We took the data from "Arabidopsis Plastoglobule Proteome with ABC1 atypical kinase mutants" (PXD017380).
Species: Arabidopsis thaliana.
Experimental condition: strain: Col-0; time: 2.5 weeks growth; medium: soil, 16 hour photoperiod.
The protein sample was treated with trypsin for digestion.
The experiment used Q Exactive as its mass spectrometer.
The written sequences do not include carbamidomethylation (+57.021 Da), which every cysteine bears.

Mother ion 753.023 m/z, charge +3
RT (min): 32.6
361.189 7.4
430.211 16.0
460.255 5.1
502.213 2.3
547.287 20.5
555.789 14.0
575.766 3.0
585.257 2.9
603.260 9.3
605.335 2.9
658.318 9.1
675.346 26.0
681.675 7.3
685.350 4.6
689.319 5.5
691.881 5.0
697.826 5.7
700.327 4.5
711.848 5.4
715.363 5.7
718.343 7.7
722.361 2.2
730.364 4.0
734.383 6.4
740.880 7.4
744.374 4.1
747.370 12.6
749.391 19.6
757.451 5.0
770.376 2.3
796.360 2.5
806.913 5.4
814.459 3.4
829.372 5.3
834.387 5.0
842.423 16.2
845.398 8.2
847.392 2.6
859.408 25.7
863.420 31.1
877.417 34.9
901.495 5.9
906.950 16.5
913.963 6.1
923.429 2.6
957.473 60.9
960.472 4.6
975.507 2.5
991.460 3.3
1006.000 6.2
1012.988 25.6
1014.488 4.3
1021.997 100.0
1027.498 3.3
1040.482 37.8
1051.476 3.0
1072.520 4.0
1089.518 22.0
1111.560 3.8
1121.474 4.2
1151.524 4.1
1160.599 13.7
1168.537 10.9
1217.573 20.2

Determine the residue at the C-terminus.
Residue: arginine (R).

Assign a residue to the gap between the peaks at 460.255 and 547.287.
Gap 87.032: serine (S), residue mass 87.032.

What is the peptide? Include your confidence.
FITKDEEPEQYW(+15.99)QSVGER
Confidence in the match: probable, 90%
Close rivals: none found

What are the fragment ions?
361.19 is y(3); 430.21 is y(7)-H2O²⁺; 460.26 is y(4); 547.29 is y(5); 575.77 is y(9)-H2O²⁺; 605.34 is b(5); 658.32 is y(6)-NH3; 675.35 is y(6); 689.32 is y(11)-NH3²⁺; 697.83 is y(11)²⁺; 734.38 is b(6); 845.40 is b(7)-H2O; 859.41 is y(7)-H2O; 863.42 is b(7); 877.42 is y(7); 960.47 is b(8); 1040.48 is y(8); 1089.52 is b(9); 1151.52 is y(9)-NH3; 1168.54 is y(9); 1217.57 is b(10)

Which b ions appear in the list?
b5, b6, b7, b8, b9 and b10.

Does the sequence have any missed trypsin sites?
1, C-terminal to K4.

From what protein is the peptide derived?
Expressed protein (At2g05310, Q9SJ31), residues 69 to 86.